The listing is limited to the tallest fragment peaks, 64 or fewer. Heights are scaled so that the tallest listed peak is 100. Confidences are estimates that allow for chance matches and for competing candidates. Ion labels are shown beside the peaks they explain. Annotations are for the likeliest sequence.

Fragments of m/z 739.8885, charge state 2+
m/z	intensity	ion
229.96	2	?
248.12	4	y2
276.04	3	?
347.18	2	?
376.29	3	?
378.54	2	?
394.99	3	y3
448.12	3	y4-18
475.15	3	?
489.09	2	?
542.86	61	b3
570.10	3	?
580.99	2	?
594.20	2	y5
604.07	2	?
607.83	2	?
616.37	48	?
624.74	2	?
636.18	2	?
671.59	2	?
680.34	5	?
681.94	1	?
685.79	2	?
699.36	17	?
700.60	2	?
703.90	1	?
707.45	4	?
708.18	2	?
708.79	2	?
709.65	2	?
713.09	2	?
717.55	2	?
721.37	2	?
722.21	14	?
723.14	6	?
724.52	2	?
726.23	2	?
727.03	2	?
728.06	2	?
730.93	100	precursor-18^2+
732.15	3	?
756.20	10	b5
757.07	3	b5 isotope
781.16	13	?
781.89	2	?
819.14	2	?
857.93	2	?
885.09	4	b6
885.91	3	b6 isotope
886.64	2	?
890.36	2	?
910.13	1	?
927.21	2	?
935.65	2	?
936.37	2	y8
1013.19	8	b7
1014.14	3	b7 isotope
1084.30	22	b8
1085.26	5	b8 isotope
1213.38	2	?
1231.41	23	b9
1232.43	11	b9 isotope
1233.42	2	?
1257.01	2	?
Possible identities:
  (tmt)-EAINVEQAFQT (98%)
Precursor error: +0.6 ppm
Protein match: Ras-related protein Rab-7a (RAB7A, P51149)
Observed mass: 1477.762 Da
Stretches of unproven order: E1-I3, N4-V5, Q10-T11

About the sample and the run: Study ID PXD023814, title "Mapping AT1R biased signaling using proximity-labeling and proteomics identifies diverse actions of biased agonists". The sample originates from Homo sapiens. Protease used: trypsin. Fragmentation by CID. Fragments were measured at unit resolution, so match them within 0.5 m/z.